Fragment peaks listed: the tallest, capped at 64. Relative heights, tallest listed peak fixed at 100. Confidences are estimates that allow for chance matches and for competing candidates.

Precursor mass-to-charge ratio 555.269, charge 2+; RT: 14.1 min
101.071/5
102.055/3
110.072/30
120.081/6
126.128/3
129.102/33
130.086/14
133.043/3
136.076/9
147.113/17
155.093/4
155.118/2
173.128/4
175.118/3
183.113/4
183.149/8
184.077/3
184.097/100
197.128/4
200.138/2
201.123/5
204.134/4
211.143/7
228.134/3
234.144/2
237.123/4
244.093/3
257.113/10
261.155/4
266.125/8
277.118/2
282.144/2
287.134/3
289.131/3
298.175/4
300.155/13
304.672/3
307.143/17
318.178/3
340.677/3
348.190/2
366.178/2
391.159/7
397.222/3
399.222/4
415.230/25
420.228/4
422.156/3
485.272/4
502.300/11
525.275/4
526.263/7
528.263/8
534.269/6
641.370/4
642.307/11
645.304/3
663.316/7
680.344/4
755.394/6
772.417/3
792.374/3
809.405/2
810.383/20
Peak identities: y1 +K at 147.113, y2 +C(cam) at 307.143, y3 +L at 420.228, y4 +N at 534.269, y5 +E at 663.316, y6 +F at 810.383, b2 +AK(succ) at 300.155, y1-H2O at 129.102, y1-NH3 at 130.086, y2-H2O at 289.131, y5-H2O at 645.304, y6-H2O at 792.374, b2-H2O at 282.144, FEN internal at 391.159, imm(E) at 102.055, imm(F) at 120.081, imm(C(cam)) at 133.043
Best candidate: AK(succ)FENLC(cam)K
ID confidence: 99%
PTMs: succinylation on K2 and carbamidomethylation on C7; Explained intensity: 31%; Source protein: Heat shock protein HSP 90-beta (Hsp90ab1, P11499); Residues: 558-565; Observed mass: 1108.523 Da

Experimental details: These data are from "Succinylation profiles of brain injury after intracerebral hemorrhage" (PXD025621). Source species: Mus musculus. Sample conditions: strain: C57BL/6; material: brain tissue; treatment: sham (saline injection); time: 3 days after surgery; extract: succinyllysine-enriched peptides. The protease used was trypsin. Fragmentation by HCD; spectra measured on Q Exactive HF.